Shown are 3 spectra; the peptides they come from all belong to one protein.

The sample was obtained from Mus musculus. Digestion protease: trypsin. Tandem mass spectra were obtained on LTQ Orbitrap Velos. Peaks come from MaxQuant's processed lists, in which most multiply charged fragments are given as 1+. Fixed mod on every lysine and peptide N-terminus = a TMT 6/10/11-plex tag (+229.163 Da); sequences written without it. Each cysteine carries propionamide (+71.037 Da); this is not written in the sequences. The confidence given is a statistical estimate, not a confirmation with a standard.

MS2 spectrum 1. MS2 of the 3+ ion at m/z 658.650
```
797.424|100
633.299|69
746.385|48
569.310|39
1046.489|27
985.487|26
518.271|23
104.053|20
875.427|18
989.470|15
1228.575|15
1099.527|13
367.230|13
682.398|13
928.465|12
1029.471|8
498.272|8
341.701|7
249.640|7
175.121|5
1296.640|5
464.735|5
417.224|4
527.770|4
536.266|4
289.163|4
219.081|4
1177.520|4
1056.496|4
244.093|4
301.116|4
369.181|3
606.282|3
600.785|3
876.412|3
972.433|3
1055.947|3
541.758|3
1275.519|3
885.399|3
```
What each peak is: b5+ at 797.424 | y5+ at 633.299 | y6+ at 746.385 | b3+ at 569.310 | y9+ at 1046.489 | b7+ at 985.487 | y4+ at 518.271 | M immonium at 104.053 | y7+ at 875.427 | y8+ at 989.470 | b9+ at 1228.575 | b8+ at 1099.527 | b1+ at 367.230 | b4+ at 682.398 | b6+ at 928.465 | y9-NH3+ at 1029.471 | b2+ at 498.272 | b4++ at 341.701 | b2++ at 249.640 | y1+ at 175.121 | b6++ at 464.735 | y3+ at 417.224 | y2+ at 289.163 | y10+ at 1177.520 | NE internal at 244.093 | GNE internal at 301.116 | b9-NH3++ at 606.282 | y8-NH3+ at 972.433 | b8-NH3++ at 541.758 | y11-NH3+ at 1275.519
ID: HMALDMGNEIDTQNR, 99%

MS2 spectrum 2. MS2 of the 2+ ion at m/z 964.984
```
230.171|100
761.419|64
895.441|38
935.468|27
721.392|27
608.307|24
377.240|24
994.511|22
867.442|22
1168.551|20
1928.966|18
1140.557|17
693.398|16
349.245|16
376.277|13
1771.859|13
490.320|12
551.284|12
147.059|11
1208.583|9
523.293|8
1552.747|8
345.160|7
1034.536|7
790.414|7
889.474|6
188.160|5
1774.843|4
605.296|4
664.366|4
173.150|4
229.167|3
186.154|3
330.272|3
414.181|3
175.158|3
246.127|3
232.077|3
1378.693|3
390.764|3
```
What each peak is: tag ion at 230.171 | y4+ at 761.419 | b5+ at 895.441 | y5+ at 935.468 | b4+ at 721.392 | b3+ at 608.307 | b1+ at 377.240 | b6+ at 994.511 | a5+ at 867.442 | b7+ at 1168.551 | prec+ at 1928.966 | a7+ at 1140.557 | a4+ at 693.398 | a1+ at 349.245 | y1+ at 376.277 | y2+ at 490.320 | b2+ at 551.284 | y7+ at 1208.583 | a2+ at 523.293 | y10+ at 1552.747 | CGL internal at 345.160 | y6+ at 1034.536 | y3+ at 664.366 | CG internal at 232.077 | y9+ at 1378.693
ID: FCGLCVCPCNK, 99%

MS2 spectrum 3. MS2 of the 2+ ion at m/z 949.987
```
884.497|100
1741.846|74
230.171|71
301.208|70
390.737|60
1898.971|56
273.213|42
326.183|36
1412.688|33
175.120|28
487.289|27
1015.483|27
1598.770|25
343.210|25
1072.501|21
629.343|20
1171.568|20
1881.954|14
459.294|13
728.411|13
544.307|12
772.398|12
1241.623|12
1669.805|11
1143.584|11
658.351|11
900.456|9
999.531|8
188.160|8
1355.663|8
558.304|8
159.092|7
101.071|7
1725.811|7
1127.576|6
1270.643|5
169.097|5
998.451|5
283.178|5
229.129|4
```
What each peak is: y9+ at 884.497 | tag ion at 230.171 | b1+ at 301.208 | prec+ at 1898.971 | a1+ at 273.213 | y3-NH3+ at 326.183 | y14+ at 1412.688 | y1+ at 175.120 | b2+ at 487.289 | b7+ at 1015.483 | y15+ at 1598.770 | y3+ at 343.210 | b8+ at 1072.501 | y6+ at 629.343 | b9+ at 1171.568 | a2+ at 459.294 | y7+ at 728.411 | b3+ at 544.307 | b5+ at 772.398 | y12+ at 1241.623 | a9+ at 1143.584 | b4+ at 658.351 | b6+ at 900.456 | y10+ at 999.531 | y13+ at 1355.663 | y5+ at 558.304 | W immonium at 159.092 | Q immonium at 101.071 | y11+ at 1127.576 | b10+ at 1270.643 | PA internal at 169.097 | b7-NH3+ at 998.451 | y2-NH3+ at 229.129
ID: AWGNNQDGVVASQPAR, 99%

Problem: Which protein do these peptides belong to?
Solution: Synaptosomal-associated protein 25 (Snap25, P60879).

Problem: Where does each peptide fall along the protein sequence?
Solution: FCGLCVCPCNK (84-94), AWGNNQDGVVASQPAR (104-119), HMALDMGNEIDTQNR (162-176).

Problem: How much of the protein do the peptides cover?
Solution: 42 of 206 amino acid residues (20%).